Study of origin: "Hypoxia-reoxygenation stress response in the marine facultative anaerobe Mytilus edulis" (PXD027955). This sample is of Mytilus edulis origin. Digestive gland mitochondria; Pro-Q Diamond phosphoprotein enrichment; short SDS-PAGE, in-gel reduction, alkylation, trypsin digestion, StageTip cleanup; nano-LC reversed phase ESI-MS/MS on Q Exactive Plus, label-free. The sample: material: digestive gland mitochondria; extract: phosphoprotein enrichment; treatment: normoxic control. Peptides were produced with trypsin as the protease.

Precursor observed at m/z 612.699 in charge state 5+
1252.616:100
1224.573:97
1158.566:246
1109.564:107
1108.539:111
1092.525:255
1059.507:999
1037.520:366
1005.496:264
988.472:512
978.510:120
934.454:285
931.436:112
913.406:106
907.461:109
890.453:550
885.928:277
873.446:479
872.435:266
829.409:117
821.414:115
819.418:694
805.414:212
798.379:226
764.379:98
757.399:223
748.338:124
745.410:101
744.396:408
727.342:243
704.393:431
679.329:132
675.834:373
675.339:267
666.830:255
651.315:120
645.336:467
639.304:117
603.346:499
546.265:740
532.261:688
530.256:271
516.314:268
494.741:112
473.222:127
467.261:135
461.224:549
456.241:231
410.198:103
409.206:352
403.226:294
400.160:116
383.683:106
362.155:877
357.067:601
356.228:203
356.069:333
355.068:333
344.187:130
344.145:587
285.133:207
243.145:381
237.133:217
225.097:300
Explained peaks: 409.206 (y(3) +FDK); 546.265 (y(4) +H); 645.336 (y(5) +V); 744.396 (y(6) +V); 873.446 (y(7) +E); 988.472 (y(8) +D); 494.741 (y(8) 2+); 1059.507 (y(9) +A); 530.256 (y(9) 2+); 1158.566 (y(10) +V); 225.097 (b(2) +SH); 362.155 (b(3) +H); 461.224 (b(4) +V); 532.261 (b(5) +A); 679.329 (b(6) +F); 383.683 (b(7) 2+ +S); 764.379 (b(14) 2+); 885.928 (b(16) 2+ +EN); 931.436 (y(16)-H2O 2+); 344.145 (b(3)-H2O); 410.198 (b(8)-H2O 2+); 237.133 (int HV); 285.133 (int HF); 400.160 (int HFD)
Putative peptide: SHHVAFSAELTHPIENMVADEVVHFDK
Posterior probability: 99%
Competing matches: none
Share of listed intensity explained: 48% | Bond coverage: 16 of 26 | Protein match: Heavy metal-binding protein HIP (MEDL_16666, A0A8S3R300) | Residues: 100-126 | Organism: Mytilus edulis